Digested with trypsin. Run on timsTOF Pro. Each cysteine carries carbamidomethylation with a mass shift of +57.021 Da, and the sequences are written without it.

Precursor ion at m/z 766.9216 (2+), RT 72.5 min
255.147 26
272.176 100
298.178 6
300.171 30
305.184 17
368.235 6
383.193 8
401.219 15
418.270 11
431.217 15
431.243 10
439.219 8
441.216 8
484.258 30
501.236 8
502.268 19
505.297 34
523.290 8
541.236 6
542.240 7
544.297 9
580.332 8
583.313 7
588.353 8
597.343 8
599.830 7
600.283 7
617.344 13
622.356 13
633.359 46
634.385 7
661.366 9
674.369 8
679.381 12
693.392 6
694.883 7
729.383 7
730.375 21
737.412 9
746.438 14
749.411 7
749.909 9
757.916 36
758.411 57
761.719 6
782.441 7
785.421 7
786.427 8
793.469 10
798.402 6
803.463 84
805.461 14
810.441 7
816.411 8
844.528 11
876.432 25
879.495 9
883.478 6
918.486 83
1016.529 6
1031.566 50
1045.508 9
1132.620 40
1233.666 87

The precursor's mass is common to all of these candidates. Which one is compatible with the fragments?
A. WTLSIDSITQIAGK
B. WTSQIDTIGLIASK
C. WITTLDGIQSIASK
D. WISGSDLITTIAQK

Option C.

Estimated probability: 0.99
Ions assigned:
- 272.18: a2
- 300.17: b2
- 305.18: y3
- 401.22: b3
- 418.27: y4
- 431.22: int(TTLD)
- 484.26: b4-H2O
- 502.27: b4
- 505.30: y5
- 597.34: b5-H2O
- 617.34: y12++
- 633.36: y6
- 730.38: b6
- 746.44: y7
- 757.92: prec-H2O++
- 758.41: prec-NH3++
- 786.43: y8-NH3
- 803.46: y8
- 918.49: y9
- 1031.57: y10
- 1132.62: y11
- 1233.67: y12